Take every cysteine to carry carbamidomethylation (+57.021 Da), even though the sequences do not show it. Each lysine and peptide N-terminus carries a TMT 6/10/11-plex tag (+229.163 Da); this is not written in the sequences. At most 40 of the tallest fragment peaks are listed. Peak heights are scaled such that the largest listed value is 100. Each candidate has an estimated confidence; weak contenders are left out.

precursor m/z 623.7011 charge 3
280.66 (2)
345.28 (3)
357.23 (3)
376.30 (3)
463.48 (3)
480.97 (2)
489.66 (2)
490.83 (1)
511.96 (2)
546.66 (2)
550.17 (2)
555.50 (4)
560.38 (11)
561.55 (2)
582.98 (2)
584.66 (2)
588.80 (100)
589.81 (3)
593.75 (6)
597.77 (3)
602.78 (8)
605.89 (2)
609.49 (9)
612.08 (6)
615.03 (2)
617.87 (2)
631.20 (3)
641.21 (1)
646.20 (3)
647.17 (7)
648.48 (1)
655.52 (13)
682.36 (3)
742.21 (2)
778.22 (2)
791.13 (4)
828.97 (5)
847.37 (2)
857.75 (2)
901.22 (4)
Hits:
  RPDDVPLSLSPSK (0.99)
Modified residues: only the fixed ones
Chemical formula: C77[13C]8H143N19[15N]2O25
Precursor mass error: +2.2 ppm
Explained intensity: 21%
Source protein: Leucine-rich repeat and WD repeat-containing protein 1 (LRWD1, Q9UFC0)
Species: Homo sapiens
Fragment annotation: 357.23: b4++ | 376.30: y1 | 463.48: y2 | 511.96: b7++ | 555.50: b8++ | 560.38: y3 | 561.55: y3 M+1 | 612.08: b9++ | 617.87: parent-H2O+++ | 655.52: b10++

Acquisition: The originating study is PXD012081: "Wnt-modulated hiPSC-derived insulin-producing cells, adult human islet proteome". The biological source of the sample is Homo sapiens. Sample conditions: run type: fraction series; material: hiPSC-derived pancreatic endocrine cells and adult pancreatic islets (mixed in TMT pool); extract: basic pH reversed-phase peptide fraction. enzyme=trypsin. Fragmentation by CID; spectra measured on Orbitrap Fusion. Fragments were measured at unit resolution, so match them within 0.5 m/z.